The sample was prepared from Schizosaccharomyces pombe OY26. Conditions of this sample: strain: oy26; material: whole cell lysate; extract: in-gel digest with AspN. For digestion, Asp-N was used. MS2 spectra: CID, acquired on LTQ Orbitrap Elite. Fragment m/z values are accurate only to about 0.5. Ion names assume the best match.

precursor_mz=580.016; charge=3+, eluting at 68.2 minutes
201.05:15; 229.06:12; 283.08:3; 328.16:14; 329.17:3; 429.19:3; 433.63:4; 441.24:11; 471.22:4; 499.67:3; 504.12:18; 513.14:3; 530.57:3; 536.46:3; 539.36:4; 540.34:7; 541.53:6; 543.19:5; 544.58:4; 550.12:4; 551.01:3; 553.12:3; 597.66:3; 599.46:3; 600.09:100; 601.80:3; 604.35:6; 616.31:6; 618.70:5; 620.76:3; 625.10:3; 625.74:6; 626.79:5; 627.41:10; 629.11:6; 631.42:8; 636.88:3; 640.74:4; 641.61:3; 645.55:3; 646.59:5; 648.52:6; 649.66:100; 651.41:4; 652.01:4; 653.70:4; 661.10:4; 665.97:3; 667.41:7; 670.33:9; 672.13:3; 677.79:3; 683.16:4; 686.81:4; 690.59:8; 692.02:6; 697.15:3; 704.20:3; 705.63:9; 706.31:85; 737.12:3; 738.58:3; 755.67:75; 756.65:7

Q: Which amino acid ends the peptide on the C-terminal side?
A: Arginine (R).

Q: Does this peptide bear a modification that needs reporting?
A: Modifications to report: none.

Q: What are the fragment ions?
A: 649.66 y12++; 600.09 y11++; 706.31 y13++; 755.67 y14++; 504.12 y14+++; 201.05 a2; 328.16 b3; 229.06 b2; 441.24 b4; 627.41 y5; 540.34 b5

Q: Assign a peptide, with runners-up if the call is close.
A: DIVLVGGSTRIPKVQR
Posterior probability: 99%
Also possible: none close

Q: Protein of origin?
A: Ribosome-associated molecular chaperone sks2 (sks2, Q10284), residues 335 to 350.

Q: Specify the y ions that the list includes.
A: y5, y11, y12, y13 and y14.

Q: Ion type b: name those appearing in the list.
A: b2, b3, b4 and b5.

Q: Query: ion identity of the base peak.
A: The ion observed at m/z 649.66 is y12++. It represents the last 12 residues (VGGSTRIPKVQR), charge 2+.